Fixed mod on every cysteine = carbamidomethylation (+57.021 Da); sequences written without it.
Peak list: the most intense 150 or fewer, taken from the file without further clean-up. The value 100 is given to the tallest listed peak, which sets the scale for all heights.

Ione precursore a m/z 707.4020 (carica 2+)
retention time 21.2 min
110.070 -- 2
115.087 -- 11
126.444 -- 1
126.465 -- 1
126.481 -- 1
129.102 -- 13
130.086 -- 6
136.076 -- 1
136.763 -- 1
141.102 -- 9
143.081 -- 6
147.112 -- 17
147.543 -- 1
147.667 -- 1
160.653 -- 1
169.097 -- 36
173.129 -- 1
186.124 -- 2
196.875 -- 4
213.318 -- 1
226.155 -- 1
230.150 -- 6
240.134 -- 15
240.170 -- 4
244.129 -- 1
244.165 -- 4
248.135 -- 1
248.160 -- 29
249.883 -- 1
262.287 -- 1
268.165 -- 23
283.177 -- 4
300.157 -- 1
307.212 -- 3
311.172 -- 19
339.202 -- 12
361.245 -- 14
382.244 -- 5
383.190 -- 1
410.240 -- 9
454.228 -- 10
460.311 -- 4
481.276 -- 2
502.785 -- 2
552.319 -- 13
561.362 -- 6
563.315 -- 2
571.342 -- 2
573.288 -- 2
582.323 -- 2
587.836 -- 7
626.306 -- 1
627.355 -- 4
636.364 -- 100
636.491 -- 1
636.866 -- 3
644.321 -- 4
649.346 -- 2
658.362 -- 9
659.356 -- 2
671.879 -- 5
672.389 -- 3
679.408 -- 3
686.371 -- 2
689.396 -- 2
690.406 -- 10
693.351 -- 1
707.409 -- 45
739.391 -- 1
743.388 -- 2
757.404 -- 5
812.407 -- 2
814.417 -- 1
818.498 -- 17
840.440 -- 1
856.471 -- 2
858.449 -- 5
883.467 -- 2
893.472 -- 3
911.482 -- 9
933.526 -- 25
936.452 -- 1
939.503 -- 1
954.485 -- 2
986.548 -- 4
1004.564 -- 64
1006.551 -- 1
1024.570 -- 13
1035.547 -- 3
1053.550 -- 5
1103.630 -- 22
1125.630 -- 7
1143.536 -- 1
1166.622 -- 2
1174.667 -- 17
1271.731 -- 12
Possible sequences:
- AAPAVADKETVLTK (secure)
Modifications: none | Elemental formula: C62H108N16O21 | Calculated mass: 1412.7875 Da | Share of listed intensity explained: 77% | Taxon: Sordaria macrospora | Observed mass: 1412.789 Da | Stretches of unproven order: none
Annotated peaks: a2 = 115.087; y1-H2O = 129.102; y1-NH3 = 130.086; AP-CO internal = 141.102; b2 = 143.081; y1 = 147.112; AP internal = 169.097; y2-H2O = 230.150; b3 = 240.134; DK internal = 244.129; y2 = 248.160; PAV internal = 268.165; a4 = 283.177; b4 = 311.172; APAV internal = 339.202; y3 = 361.245; a5 = 382.244; b5 = 410.240; PAVAD internal = 454.228; y4 = 460.311; b6 = 481.276; y9²⁺ = 502.785; y10²⁺ = 552.319; y5 = 561.362; PAVADK internal = 582.323; y11²⁺ = 587.836; y12-H2O²⁺ = 627.355; y12²⁺ = 636.364; y12²⁺ isotope = 636.866; y13²⁺ = 671.879; y6-H2O = 672.389; y6 = 690.406; y7 = 818.498; y8 = 933.526; b10 = 954.485; y9-H2O = 986.548; y9 = 1004.564; b11-H2O = 1035.547; b11 = 1053.550; y10 = 1103.630; y11 = 1174.667; y12 = 1271.731

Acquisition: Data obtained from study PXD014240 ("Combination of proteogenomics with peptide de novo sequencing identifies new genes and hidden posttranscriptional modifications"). The analysed material came from Sordaria macrospora. Sample details: strain: R19027 (wild type); genotype: wild type; genome: PRJNA391581; material: mycelium; time: 7 days; medium: BMM liquid medium; method: trypsin digestion, pH 8. enzyme=trypsin.